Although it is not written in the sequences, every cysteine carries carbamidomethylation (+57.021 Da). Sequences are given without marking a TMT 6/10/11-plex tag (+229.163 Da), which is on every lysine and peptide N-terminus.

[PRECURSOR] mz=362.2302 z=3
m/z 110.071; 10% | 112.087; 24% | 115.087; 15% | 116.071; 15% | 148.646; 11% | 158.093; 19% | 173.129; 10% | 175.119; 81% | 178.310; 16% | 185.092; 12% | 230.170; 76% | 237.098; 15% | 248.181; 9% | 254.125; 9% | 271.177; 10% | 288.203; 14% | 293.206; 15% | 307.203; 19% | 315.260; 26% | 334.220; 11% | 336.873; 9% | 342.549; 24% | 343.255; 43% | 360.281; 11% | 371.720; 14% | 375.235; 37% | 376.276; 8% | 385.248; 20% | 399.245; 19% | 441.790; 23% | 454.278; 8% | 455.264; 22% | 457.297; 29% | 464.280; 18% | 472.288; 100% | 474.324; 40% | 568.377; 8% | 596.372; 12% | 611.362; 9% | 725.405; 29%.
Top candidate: LNRPSIR - 0.99
Modifications: only the fixed ones
Formula: C44[13C]4H86N15[15N]O12
Calculated monoisotopic mass: 1083.6716 Da
Explained intensity: 67%
Backbone bonds with an ion: 6 of 6
Residues the ladder does not order: none
Peaks accounted for: 175.12 (y1+) | 288.20 (y2+) | 375.24 (y3+) | 472.29 (y4+) | 371.72 (y6++) | 343.26 (b1+) | 457.30 (b2+) | 307.20 (b3++) | 399.25 (b5++) | 158.09 (y1-NH3+) | 271.18 (y2-NH3+) | 454.28 (y4-H2O+) | 455.26 (y4-NH3+) | 611.36 (y5-NH3+) | 725.41 (y6-NH3+) | 596.37 (b3-NH3+) | 315.26 (a1+) | 185.09 (int(PS)) | 112.09 (immonium R-NH3) | 230.17 (intact tag)

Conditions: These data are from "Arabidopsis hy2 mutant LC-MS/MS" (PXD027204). organism=Arabidopsis thaliana. Recorded for this sample: strain: Col-4; material: seedlings; genotype: wild type; medium: half-strength Murashige and Skoog, 1% sucrose, agar; fraction: 5. Enzymatic digestion was performed using trypsin. Spectra were recorded on Orbitrap Fusion Lumos using HCD fragmentation.